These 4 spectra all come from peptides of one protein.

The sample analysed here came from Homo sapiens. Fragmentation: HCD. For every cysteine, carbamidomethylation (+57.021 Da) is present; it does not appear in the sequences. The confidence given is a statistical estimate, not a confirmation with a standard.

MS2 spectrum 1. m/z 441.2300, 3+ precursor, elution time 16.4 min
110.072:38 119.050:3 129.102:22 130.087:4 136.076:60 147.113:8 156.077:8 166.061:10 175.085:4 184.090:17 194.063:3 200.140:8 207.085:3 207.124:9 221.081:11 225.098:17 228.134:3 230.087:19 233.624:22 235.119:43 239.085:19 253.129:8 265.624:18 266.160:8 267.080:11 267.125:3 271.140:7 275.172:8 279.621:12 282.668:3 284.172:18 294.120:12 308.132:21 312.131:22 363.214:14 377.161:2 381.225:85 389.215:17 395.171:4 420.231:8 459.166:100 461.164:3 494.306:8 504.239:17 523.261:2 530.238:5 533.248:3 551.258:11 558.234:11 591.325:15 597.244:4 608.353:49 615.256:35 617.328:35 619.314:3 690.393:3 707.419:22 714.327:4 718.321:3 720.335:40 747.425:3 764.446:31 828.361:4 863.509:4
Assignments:
* 147.113 = y1 +K
* 284.172 = y2 +H
* 381.225 = y3 +P
* 494.306 = y4 +L
* 608.353 = y5 +N
* 707.419 = y6 +V
* 764.446 = y7 +G
* 863.509 = y8 +V
* 225.098 = b2 +HS
* 312.131 = b3 +S
* 459.166 = b4 +M(ox)
* 230.087 = b4(2+)
* 558.234 = b5 +V
* 279.621 = b5(2+)
* 615.256 = b6 +G
* 308.132 = b6(2+)
* 714.327 = b7 +V
* 828.361 = b8 +N
* 129.102 = y1-18
* 130.087 = y1-17
* 266.160 = y2-18
* 363.214 = y3-18
* 591.325 = y5-17
* 690.393 = y6-17
* 207.085 = b2-18
* 294.120 = b3-18
* 221.081 = b4-18(2+)
* 551.258 = b6-64
* 597.244 = b6-18
* 530.238 = a5
* 200.140 = internal NL-28
* 207.124 = internal PH-28
* 228.134 = internal NL
* 235.119 = internal PH
* 271.140 = internal GVN
* 110.072 = immonium H
Match: HSSM(ox)VGVNLPHK
Reliability: 0.99

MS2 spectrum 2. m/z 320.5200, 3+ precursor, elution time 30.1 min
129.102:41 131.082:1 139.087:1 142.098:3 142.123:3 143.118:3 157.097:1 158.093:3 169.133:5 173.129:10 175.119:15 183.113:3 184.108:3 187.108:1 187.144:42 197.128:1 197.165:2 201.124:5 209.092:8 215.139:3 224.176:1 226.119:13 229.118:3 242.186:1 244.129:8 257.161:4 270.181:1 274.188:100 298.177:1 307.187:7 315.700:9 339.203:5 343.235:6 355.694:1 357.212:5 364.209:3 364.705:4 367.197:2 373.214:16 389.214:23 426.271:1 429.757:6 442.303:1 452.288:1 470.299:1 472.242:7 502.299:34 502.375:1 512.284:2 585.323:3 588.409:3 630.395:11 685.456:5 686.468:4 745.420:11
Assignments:
* 175.119 = y1 +R
* 274.188 = y2 +V
* 389.214 = y3 +D
* 502.299 = y4 +L
* 630.395 = y5 +K
* 315.700 = y5(2+)
* 745.420 = y6 +D
* 373.214 = y6(2+)
* 429.757 = y7(2+) +L
* 215.139 = b2 +TL
* 158.093 = y1-17
* 257.161 = y2-17
* 307.187 = y5-17(2+)
* 364.209 = y6-18(2+)
* 364.705 = y6-17(2+)
* 197.128 = b2-18
* 187.144 = a2
* 201.124 = internal LD-28
* 229.118 = internal LD
* 242.186 = internal KL
* 244.129 = internal DK
* 357.212 = internal LDK
* 470.299 = internal LDKL
* 472.242 = internal DKLD
Match: TLDKLDVR
Reliability: 0.90

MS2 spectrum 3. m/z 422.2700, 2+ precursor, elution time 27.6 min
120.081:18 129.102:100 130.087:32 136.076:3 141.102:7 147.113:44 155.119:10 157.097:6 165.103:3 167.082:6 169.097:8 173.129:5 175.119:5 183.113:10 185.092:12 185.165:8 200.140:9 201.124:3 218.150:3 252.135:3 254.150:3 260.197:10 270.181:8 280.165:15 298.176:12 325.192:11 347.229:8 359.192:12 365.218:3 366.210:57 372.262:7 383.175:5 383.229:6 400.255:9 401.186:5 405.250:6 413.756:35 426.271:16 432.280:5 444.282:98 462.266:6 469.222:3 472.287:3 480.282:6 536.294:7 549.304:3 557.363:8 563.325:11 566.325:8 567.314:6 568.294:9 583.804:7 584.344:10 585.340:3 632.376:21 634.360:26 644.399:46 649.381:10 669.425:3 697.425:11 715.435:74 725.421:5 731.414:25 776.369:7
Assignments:
* 147.113 = y1 +K
* 260.197 = y2 +I
* 347.229 = y3 +S
* 444.282 = y4 +P
* 557.363 = y5 +I
* 644.399 = y6 +S
* 715.435 = y7 +A
* 200.140 = b2 +KA
* 400.255 = b4 +SI
* 584.344 = b6 +PS
* 697.425 = b7 +I
* 129.102 = y1-18
* 130.087 = y1-17
* 426.271 = y4-18
* 270.181 = y5-18(2+)
* 183.113 = b2-17
* 383.229 = b4-17
* 480.282 = b5-17
* 566.325 = b6-18
* 567.314 = b6-17
* 372.262 = a4
* 413.756 = p-17(2+)
* 157.097 = internal PS-28
* 167.082 = internal PS-18
* 173.129 = internal SI-28
* 185.092 = internal PS
* 201.124 = internal SI
* 280.165 = internal SIP-18
* 298.176 = internal SIP
Match: KASIPSIK
Reliability: 0.99

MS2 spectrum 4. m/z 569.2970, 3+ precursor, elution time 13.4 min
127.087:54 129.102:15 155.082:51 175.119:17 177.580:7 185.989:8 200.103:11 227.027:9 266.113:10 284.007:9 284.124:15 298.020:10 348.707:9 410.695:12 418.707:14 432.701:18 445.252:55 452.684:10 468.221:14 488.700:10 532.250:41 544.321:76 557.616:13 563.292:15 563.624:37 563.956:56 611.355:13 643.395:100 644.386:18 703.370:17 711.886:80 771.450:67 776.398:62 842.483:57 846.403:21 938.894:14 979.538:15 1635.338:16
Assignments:
* 175.119 = y1 +R
* 445.252 = y4 +AQA
* 544.321 = y5 +V
* 643.395 = y6 +V
* 771.450 = y7 +Q
* 842.483 = y8 +A
* 979.538 = y9 +H
* 711.886 = y13(2+)
* 776.398 = y14(2+) +E
* 155.082 = b2 +GP
* 284.124 = b3 +E
* 432.701 = b8(2+)
* 468.221 = b9(2+) +A
* 532.250 = b10(2+) +Q
* 703.370 = y13-17(2+)
* 266.113 = b3-18
* 127.087 = a2
* 563.292 = p-18(3+)
* 563.624 = p-17(3+)
* 200.103 = internal AQ
* 563.956 = p-17(3+)+i
Match: GPESNKNHAQVVAQAR
Reliability: 0.99

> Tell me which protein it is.
Phosphoglycerate kinase 2 (PGK2, P07205).

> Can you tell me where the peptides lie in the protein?
TLDKLDVR (8-15), KASIPSIK (41-48), HSSMVGVNLPHK (173-184), GPESNKNHAQVVAQAR (317-332).

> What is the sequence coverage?
11%, that is 44 of 417 residues.